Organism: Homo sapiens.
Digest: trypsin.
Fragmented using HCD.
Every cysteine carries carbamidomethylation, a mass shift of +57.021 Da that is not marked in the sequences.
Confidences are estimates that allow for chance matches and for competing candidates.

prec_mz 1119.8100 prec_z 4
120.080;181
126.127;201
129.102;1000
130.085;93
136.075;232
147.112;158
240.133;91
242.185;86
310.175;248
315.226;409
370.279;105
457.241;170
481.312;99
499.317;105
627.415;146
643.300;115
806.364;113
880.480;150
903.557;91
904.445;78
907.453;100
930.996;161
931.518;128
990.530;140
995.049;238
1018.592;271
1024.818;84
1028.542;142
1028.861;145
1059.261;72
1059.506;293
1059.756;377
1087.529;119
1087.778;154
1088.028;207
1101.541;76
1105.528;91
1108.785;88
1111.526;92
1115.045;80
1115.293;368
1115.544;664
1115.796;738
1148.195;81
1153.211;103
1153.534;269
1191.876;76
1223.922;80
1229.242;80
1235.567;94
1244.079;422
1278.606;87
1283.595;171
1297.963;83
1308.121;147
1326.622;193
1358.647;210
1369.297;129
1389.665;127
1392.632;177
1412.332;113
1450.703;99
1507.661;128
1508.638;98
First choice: KIKEKYIDQEELNKTKPIWTRNPDDITNEEYGEFYK with an M+1 precursor
Match confidence: 90%
Modifications: none
Monoisotopic mass: 4474.2333 Da
Organism: Homo sapiens
Observed mass: 4475.211 Da (M+1 peak)
Assigned peaks: 147.112 y1 +K | 310.175 y2 +Y | 457.241 y3 +F | 643.300 y5 +GE | 806.364 y6 +Y | 1392.632 y11 | 1507.661 y12 +D | 1244.079 y20^2 | 1308.121 y21^2 +K | 1358.647 y22^2 +T | 1153.211 y28^3 | 1229.242 y30^3 +ID | 1283.595 y31^3 +Y | 1369.297 y33^3 +EK | 1059.261 y34^4 +K | 1087.529 y35^4 +I | 242.185 b2 +KI | 370.279 b3 +K | 499.317 b4 +E | 627.415 b5 +K | 903.557 b7 +YI | 1018.592 b8 +D | 880.480 b14^2 | 930.996 b15^2 +T | 995.049 b16^2 +K | 1028.542 b25^3 | 129.102 y1-H2O | 130.085 y1-NH3 | 1235.567 y20-NH3^2 | 481.312 b4-H2O | 1115.045 precursor-H2O^4 | 1115.293 precursor-NH3^4 | 120.080 imm(F) | 136.075 imm(Y) | 1059.506 y34^4 iso1 | 1059.756 y34^4 iso2 | 1087.778 y35^4 iso1 | 1088.028 y35^4 iso2 | 1115.544 precursor-NH3^4 iso1 | 1115.796 precursor-NH3^4 iso2